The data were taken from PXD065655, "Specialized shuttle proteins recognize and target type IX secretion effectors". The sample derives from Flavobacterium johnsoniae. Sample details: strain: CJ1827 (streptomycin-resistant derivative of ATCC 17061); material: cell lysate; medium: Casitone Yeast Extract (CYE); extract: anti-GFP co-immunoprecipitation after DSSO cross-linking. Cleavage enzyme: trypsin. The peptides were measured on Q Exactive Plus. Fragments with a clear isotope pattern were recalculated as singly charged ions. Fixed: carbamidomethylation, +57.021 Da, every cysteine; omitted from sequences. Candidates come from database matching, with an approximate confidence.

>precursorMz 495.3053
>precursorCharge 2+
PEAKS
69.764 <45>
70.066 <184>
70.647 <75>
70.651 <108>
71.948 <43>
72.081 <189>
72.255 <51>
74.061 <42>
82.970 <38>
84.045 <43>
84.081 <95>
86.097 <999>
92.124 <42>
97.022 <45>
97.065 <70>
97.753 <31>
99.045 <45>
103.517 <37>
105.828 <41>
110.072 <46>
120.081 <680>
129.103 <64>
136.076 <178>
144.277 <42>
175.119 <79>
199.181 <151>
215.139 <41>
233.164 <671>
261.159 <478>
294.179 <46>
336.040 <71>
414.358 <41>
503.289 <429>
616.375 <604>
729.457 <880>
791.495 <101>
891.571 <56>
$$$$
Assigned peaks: no ion series assigned
Proposed peptide: no reliable match
Measured neutral mass: 988.596 Da